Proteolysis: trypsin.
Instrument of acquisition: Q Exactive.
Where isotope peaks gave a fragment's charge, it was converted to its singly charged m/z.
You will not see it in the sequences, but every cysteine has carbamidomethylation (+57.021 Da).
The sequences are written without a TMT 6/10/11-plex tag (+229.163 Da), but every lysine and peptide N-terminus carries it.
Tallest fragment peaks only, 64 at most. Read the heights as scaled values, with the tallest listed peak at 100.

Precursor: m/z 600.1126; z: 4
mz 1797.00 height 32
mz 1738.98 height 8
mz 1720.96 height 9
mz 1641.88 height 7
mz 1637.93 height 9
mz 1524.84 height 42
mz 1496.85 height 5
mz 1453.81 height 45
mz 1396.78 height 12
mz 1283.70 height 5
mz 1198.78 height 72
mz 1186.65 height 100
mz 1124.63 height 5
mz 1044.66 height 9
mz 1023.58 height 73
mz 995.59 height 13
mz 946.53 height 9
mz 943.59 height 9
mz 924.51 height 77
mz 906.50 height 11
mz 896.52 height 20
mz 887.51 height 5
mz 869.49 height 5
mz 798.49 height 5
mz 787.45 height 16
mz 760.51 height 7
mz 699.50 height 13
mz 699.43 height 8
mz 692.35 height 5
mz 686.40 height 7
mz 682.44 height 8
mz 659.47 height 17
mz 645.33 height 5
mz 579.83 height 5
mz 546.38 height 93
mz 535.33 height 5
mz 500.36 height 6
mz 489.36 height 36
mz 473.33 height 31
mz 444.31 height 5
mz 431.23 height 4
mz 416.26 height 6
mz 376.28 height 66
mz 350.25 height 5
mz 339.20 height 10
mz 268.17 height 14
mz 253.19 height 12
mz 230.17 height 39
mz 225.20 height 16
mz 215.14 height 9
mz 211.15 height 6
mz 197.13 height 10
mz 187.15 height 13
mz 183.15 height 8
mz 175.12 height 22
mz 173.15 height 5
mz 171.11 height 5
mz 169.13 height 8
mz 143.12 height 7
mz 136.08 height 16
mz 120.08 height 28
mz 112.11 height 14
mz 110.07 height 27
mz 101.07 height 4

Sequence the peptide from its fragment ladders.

The precursor, m/z 600.1126 with charge state 4+, has neutral mass 2396.421 Da.

y ions: C-terminus first, starting mass water plus a proton (19.018):
y1 376.28: +357.26 = K(+229.16)
y2 489.36: +113.08 = L/I
y3 546.38: +57.02 = G
y4 659.47: +113.09 = L/I
y5 760.51: +101.04 = T
From: last y ion; to: whole peptide (MH+); difference: 1636.92 = an open gap

b series (read from the N-terminus; start 1.007, a proton):
b2 444.31: +443.30 = a gap that may be L/I + T, after taking off the terminal +229.16 (this step gives no order)
b4 686.40: +242.09 = a gap that may be N + Q (this step gives no order)
b5 787.45: +101.05 = T
b6 924.51: +137.06 = H
b7 1023.58: +99.07 = V
b8 1186.65: +163.07 = Y
b9 1283.70: +97.05 = P
b10 1396.78: +113.08 = L/I
b11 1453.81: +57.03 = G
b12 1524.84: +71.03 = A
b13 1637.93: +113.09 = L/I
b14 1738.98: +101.05 = T

Sequence with mass gaps: [443.30][242.09]THVYPLGALTLGLK. Any L could be I.

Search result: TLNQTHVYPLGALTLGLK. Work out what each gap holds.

Gap 443.30 -> (+229.16)-TL (443.295)
Gap 242.09 -> NQ (242.102)
Whole peptide: calculated 2396.420 Da, measured 2396.421.

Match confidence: 99%
Assigned peaks:
ion	m/z
y1+ +K	376.28
y2+ +L	489.36
y3+ +G	546.38
y4+ +L	659.47
y5+ +T	760.51
b2+ +TL	444.31
b4+ +NQ	686.40
b5+ +T	787.45
b6+ +H	924.51
b7+ +V	1023.58
b8+ +Y	1186.65
b9+ +P	1283.70
b10+ +L	1396.78
b11+ +G	1453.81
b12+ +A	1524.84
b13+ +L	1637.93
b14+ +T	1738.98
b6-H2O+	906.50
b14-H2O+	1720.96
b16-NH3++	946.53
a6+	896.52
a7+	995.59
a12+	1496.85
int LG-CO	143.12
int LG	171.11
int PL-CO	183.15
int LT-CO	187.15
int LT-H2O	197.13
int PL	211.15
int LT	215.14
int PLG	268.17
int PLGA	339.20
int YPLG	431.23
imm(Q)	101.07
imm(H)	110.07
imm(Y)	136.08
cleaved tag	230.17